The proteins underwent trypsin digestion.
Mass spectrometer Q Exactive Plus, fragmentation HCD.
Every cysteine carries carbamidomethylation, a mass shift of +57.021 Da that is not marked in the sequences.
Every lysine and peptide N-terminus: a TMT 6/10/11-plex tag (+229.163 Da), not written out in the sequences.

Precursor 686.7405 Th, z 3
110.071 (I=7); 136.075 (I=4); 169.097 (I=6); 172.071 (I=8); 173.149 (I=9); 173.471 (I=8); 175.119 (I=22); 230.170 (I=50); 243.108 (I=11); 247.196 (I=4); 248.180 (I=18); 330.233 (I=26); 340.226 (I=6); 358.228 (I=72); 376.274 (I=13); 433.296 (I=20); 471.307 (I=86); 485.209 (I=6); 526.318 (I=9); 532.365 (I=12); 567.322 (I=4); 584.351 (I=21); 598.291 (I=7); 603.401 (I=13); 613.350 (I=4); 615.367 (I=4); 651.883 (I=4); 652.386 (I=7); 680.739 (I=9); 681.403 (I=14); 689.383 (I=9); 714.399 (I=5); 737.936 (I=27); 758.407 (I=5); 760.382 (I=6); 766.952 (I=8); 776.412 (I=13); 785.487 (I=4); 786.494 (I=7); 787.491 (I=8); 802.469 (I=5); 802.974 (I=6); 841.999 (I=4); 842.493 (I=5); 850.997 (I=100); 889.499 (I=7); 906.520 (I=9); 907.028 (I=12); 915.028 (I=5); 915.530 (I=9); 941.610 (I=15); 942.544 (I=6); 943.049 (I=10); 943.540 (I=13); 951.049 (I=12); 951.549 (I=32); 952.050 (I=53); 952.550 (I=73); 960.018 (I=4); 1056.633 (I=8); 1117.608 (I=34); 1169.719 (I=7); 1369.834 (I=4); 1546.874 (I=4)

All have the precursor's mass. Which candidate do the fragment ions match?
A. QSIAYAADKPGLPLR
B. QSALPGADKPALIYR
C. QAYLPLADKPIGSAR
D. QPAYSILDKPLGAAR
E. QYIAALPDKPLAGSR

Answer: D, QPAYSILDKPLGAAR. Tally of matched b and y ions: 4 for A, 4 for B, 6 for C, 19 for D and 4 for E.

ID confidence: confident, 99%
Peak assignments: 136.075 Y immonium; 169.097 int PA; 175.119 y1; 230.170 cleaved tag; 330.233 a1; 358.228 b1; 471.307 y7^2; 526.318 b3; 567.322 y6-NH3; 584.351 y6; 680.739 precursor-H2O^3; 689.383 b4; 737.936 b9^2; 758.407 b5-H2O; 766.952 y12^2; 776.412 b5; 802.469 y13^2; 802.974 y13^2 iso1; 841.999 y14-H2O^2; 842.493 y14-H2O^2 iso1; 850.997 y14^2; 889.499 b6; 907.028 b13^2; 941.610 y7; 942.544 b14^2; 943.049 b14^2 iso1; 1056.633 y8; 1117.608 b8; 1169.719 y9; 1369.834 y11